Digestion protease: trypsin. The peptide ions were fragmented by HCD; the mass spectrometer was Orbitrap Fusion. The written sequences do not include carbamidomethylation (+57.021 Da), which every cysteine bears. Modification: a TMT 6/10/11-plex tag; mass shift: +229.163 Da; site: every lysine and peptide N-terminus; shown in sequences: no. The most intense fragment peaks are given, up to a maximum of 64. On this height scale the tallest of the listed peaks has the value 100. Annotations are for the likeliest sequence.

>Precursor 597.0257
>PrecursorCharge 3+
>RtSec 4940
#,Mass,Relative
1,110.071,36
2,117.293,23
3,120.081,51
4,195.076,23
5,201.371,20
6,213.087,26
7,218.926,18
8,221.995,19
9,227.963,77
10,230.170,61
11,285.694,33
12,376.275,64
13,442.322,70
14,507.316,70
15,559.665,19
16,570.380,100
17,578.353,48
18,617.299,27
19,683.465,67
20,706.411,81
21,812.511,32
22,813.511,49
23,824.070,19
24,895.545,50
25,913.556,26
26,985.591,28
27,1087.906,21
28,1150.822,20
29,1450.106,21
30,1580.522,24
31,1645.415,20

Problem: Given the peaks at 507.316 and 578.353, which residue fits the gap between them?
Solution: Spacing 71.037 -> alanine (A), residue mass 71.037.

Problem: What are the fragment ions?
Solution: 376.275 [y1 +K], 507.316 [y2 +M], 578.353 [y3 +A], 706.411 [y5 +GA], 442.322 [b2 +VI], 570.380 [b3 +Q], 683.465 [b4 +L], 812.511 [b5 +E], 913.556 [b6 +T], 895.545 [b6-H2O], 230.170 [tag ion]

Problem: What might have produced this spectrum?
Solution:
1. VIQLETAVGAAMK - 99%

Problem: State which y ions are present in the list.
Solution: y1, y2, y3 and y5.

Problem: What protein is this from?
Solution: UTP--glucose-1-phosphate uridylyltransferase (Ugp, Q9VSW1), residues 376 to 388; it is shared, with other genes numbering 1.